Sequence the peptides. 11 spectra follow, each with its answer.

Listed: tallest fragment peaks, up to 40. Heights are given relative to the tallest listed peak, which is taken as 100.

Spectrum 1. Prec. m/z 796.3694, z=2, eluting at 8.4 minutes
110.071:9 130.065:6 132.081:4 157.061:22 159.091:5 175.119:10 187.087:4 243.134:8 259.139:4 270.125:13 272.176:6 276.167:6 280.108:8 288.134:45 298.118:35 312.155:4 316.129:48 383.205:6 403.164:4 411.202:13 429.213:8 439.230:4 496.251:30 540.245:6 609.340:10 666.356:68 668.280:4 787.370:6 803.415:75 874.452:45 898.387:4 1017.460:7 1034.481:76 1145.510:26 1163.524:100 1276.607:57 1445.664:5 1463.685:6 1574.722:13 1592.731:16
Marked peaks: y1 175.119; y2 276.167; y3 439.230; y4 496.251; y5 609.340; y6 666.356; y7 803.415; y8 874.452; y9 1034.481; y10 1163.524; y11 1276.607; b2 316.129; b3 429.213; y2-NH3 259.139; y9-NH3 1017.460; y10-H2O 1145.510; y12-NH3 1445.664; b2-H2O 298.118; b3-H2O 411.202; b4-H2O 540.245; a2 288.134; prec-H2O²⁺ 787.370; internal-IE 243.134; internal-IEC[Carbamidomethyl] 403.164; Imm-H 110.071; Imm-W 159.091
Top hit: EWIEC[Carbamidomethyl]AHGIGYTR
Match confidence: near certain
Precursor error: -0.4 ppm | Precursor neutral mass: 1590.724 Da | Order taken from the database: E1-W2

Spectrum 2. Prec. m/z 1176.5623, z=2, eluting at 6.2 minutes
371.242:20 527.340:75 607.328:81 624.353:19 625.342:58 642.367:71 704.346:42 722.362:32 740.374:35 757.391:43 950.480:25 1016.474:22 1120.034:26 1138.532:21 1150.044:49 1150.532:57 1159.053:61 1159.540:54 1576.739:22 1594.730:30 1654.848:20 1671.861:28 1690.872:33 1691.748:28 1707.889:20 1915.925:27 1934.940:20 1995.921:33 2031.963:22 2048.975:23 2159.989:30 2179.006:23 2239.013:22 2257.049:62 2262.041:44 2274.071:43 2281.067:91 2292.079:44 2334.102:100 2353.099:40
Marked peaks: y3 371.242; y4 527.340; y5 642.367; y6 757.391; y14 1707.889; y19 2239.013; y19²⁺ 1120.034; y5-H2O 624.353; y5-NH3 625.342; y6-NH3 740.374; y14-NH3 1690.872; y16-NH3 1934.940; y17-H2O 2048.975; b19-H2O 2159.989
Top hit: LGDDEDREPSLRPDDDRVPR
Match confidence: very likely
Precursor error: -0.1 ppm | Precursor neutral mass: 2351.110 Da | Order taken from the database: G2-D6, R7-D14, V18-R20

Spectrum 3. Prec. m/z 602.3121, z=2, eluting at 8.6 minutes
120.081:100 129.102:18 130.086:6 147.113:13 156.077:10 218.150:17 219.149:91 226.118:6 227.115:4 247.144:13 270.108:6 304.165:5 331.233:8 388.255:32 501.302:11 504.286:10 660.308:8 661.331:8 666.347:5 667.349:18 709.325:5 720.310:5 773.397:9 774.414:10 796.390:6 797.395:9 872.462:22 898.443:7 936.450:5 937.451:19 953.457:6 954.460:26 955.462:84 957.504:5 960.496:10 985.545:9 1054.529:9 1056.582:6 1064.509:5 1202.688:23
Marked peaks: y1 147.113; y5 501.302; y6 661.331; y7 774.414; y8 960.496; y1-H2O 129.102; y1-NH3 130.086; b2-H2O 226.118
Top hit: DKWLC[Carbamidomethyl]PLSGK
Match confidence: very likely
Precursor error: -1.8 ppm | Precursor neutral mass: 1202.610 Da | Order taken from the database: D1-K2, P6-G9

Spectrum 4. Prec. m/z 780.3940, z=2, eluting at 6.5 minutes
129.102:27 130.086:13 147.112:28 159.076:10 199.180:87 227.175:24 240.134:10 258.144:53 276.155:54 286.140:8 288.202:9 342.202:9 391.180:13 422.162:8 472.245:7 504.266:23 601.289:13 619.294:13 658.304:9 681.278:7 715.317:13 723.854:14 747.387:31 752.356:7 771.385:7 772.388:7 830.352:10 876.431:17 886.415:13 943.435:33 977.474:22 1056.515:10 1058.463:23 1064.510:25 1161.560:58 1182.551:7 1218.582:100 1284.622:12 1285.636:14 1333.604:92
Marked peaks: y1 147.112; y2 276.155; y3 391.180; y4 504.266; y5 619.294; y6 747.387; y7 876.431; y8 977.474; y9 1064.510; y10 1161.560; y11 1218.582; y12 1333.604; y13²⁺ 723.854; b2 227.175; b3 342.202; b10 1056.515; b12 1284.622; y1-H2O 129.102; y1-NH3 130.086; y2-H2O 258.144; y5-H2O 601.289; y12-H2O²⁺ 658.304; a2 199.180; prec-H2O²⁺ 771.385; internal-LDG 286.140; b12+i 1285.636
Top hit: LLDGPSTEKDLDEK
Match confidence: near certain
Precursor error: +0.5 ppm | Precursor neutral mass: 1558.773 Da | Order taken from the database: none

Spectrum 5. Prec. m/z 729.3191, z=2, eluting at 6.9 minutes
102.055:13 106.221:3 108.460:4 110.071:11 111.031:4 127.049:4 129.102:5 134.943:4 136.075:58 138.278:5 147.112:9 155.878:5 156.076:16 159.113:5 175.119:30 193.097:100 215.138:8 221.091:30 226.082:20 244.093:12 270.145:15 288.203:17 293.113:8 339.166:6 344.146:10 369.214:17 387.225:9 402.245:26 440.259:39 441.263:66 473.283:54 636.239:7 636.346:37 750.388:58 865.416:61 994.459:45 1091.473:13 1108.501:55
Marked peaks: y1 175.119; y2 288.203; y3 402.245; y4 473.283; y5 636.346; y6 750.388; y7 865.416; y8 994.459; y9 1108.501; b2 221.091; y9-NH3 1091.473; a2 193.097; internal-EN-H2O 226.082; internal-EN 244.093; internal-YE 293.113; Imm-E 102.055; Imm-Y 136.075
Top hit: GYENEDNYANIR
Match confidence: near certain
Precursor error: +1.2 ppm | Precursor neutral mass: 1456.624 Da | Order taken from the database: G1-Y2

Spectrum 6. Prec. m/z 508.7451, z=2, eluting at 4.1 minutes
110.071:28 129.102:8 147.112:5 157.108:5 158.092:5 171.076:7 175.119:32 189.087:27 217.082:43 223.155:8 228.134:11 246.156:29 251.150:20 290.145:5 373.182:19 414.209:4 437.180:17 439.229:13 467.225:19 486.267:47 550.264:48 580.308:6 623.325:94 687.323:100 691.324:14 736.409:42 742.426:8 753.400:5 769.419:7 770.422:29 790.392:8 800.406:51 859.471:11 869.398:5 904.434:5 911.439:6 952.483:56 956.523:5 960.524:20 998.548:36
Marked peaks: y1 175.119; y2 290.145; y3 437.180; y4 550.264; y5 687.323; y6 800.406; b2 217.082; b4 467.225; b5 580.308; y1-H2O 157.108; y1-NH3 158.092; y3-CH4SO 373.182; y4-CH4SO 486.267; y5-CH4SO 623.325; y6-CH4SO 736.409; y7-H2O 911.439; a2 189.087; a4 439.229; internal-LH-CO 223.155; internal-LH 251.150; Imm-H 110.071
Top hit: SELHLM[Oxidation]DR
Match confidence: near certain
Precursor error: -0.0 ppm | Precursor neutral mass: 1015.476 Da | Order taken from the database: S1-E2

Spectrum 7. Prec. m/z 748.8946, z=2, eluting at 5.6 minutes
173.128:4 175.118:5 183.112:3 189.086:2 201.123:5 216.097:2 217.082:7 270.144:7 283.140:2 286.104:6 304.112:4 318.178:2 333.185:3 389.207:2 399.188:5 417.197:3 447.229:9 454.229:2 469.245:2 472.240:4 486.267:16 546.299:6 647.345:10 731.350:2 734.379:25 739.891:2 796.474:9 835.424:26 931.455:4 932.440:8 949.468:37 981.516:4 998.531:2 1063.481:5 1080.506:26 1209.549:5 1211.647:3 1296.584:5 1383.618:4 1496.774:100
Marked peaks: y1 175.118; y7 796.474; y9 998.531; y11 1211.647; y9-NH3 981.516; prec-H2O²⁺ 739.891; prec 1496.774
Top hit: VGENVSDVAPTRPR
Match confidence: very likely
Precursor error: +0.2 ppm | Precursor neutral mass: 1495.775 Da | Order taken from the database: V1-E3, N4-V5, S6-D7, V8-P13

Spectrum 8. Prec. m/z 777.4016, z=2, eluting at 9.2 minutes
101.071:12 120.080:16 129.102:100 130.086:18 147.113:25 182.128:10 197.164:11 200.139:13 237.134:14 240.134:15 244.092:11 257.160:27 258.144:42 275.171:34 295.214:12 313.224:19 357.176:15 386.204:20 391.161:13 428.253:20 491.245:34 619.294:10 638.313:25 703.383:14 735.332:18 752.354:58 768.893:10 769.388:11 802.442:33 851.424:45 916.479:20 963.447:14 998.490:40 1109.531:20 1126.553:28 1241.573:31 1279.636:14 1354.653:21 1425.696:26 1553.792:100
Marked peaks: y1 147.113; y2 275.171; y4 491.245; y5 638.313; y6 752.354; y7 851.424; y8 998.490; y9 1126.553; y10 1241.573; y11 1354.653; y12 1425.696; b2 200.139; b3 313.224; b4 428.253; b6 703.383; b7 802.442; b8 916.479; b11 1279.636; y1-H2O 129.102; y1-NH3 130.086; y2-H2O 257.160; y2-NH3 258.144; y3-H2O 386.204; y6-NH3 735.332; y9-NH3 1109.531; b2-H2O 182.128; b3-H2O 295.214; prec-NH3²⁺ 768.893; prec 1553.792; internal-DQ 244.092; internal-LDQ 357.176; internal-DQF 391.161; Imm-Q 101.071; Imm-F 120.080; prec-NH3²⁺+i 769.388
Top hit: KALDQFVNFSEQK
Match confidence: near certain
Precursor error: +0.1 ppm | Precursor neutral mass: 1552.789 Da | Order taken from the database: S10-E11

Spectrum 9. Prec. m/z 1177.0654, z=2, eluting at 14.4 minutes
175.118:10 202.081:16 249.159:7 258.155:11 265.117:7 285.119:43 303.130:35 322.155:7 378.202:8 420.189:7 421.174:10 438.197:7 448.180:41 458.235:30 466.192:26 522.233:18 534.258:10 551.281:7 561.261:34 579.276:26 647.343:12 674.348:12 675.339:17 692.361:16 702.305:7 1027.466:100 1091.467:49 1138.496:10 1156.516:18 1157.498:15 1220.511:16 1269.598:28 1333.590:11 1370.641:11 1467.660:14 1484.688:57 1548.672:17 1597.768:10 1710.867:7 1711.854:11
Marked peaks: y1 175.118; y2 322.155; y4 522.233; y9 1091.467; y10 1220.511; y11 1333.590; y13 1548.672; b2 202.081; b3 303.130; b4 466.192; b5 579.276; b6 692.361; y2-CH4SO 258.155; y4-CH4SO 458.235; y6-CH4SO 702.305; y9-CH4SO 1027.466; y10-CH4SO 1156.516; y11-CH4SO 1269.598; y12-CH4SO 1370.641; y13-CH4SO 1484.688; y14-CH4SO 1597.768; b3-H2O 285.119; b4-H2O 448.180; b5-H2O 561.261; b6-H2O 674.348; b6-NH3 675.339; a4 438.197; a5 551.281; internal-TY 265.117; internal-TYI 378.202
Top hit: SNTYILINTLEPVEEDAEM[Oxidation]R
Match confidence: near certain
Precursor error: +0.3 ppm | Precursor neutral mass: 2352.116 Da | Order taken from the database: S1-N2, N8-T9, P12-D16, A17-E18

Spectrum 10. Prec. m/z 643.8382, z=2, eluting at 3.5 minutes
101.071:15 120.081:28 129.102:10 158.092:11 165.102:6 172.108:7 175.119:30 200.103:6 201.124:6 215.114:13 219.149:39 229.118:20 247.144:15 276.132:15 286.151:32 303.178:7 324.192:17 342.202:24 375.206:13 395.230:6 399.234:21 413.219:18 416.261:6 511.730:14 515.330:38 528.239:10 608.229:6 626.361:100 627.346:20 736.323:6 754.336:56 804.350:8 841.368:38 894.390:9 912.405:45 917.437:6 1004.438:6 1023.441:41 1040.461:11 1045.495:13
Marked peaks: y1 175.119; y6 804.350; y7 917.437; y8 1045.495; y1-NH3 158.092; y2-H2O 286.151; Imm-Q 101.071
Top hit: KIQINQEEER
Match confidence: very likely
Precursor error: -0.6 ppm | Precursor neutral mass: 1285.662 Da | Order taken from the database: K1-I2, N5-E9

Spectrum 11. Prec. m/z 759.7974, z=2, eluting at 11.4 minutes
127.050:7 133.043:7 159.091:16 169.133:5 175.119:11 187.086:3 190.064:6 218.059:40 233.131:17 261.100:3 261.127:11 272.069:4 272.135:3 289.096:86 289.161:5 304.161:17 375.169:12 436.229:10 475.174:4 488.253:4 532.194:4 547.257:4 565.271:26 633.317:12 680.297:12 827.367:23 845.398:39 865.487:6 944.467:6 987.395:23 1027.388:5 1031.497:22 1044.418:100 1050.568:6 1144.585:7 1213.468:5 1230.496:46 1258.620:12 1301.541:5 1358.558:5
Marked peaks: y1 175.119; y2 289.161; y3 436.229; y4 565.271; y5 680.297; y6 827.367; y7 987.395; y8 1044.418; y9 1230.496; y10 1301.541; y11 1358.558; b2 218.059; b3 289.096; b4 475.174; b5 532.194; y2-NH3 272.135; y4-H2O 547.257; y8-NH3 1027.388; y9-NH3 1213.468; a1 133.043; a2 190.064; a3 261.100; Imm-W 159.091
Top hit: C[Carbamidomethyl]GAWGC[Carbamidomethyl]FDEFNR
Match confidence: near certain
Precursor error: -0.9 ppm | Precursor neutral mass: 1517.580 Da | Order taken from the database: none

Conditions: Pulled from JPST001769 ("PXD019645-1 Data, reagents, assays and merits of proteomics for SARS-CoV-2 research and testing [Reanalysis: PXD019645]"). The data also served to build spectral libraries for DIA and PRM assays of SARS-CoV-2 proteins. Protein digestion was performed with trypsin. The instrument in this experiment was Orbitrap Fusion Lumos.